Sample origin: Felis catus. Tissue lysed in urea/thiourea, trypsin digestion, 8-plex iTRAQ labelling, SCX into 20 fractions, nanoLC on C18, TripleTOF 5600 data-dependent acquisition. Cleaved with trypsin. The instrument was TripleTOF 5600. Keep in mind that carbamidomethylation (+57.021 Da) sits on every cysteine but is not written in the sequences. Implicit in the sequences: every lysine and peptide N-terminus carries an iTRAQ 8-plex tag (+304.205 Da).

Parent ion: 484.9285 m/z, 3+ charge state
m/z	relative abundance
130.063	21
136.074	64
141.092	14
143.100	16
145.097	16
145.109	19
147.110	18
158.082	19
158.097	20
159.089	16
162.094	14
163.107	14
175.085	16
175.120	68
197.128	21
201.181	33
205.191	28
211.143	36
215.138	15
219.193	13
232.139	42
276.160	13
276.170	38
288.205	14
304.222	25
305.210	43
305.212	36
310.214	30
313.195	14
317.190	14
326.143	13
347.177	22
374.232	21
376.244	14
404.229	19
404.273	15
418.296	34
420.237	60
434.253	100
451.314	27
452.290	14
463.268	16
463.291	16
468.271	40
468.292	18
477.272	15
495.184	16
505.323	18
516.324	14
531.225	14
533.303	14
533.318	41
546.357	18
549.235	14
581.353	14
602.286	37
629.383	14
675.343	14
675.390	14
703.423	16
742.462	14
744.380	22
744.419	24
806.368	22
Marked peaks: 175.120 -> y1 +R | 276.170 -> y2 +T | 602.286 -> y6 | 806.368 -> y8 +GF | 434.253 -> b1 +E | 533.318 -> b2 +V | 703.423 -> b4 +LG | 505.323 -> a2 | 305.212 -> cleaved tag
Sequence: EVLGFGGPDTR selected as M+1
Estimated probability: 0.80
Also possible: DYQLNVQLR [0.15]
The evidence is split between these peptides.
Precursor neutral mass: 1451.764 Da (M+1 peak)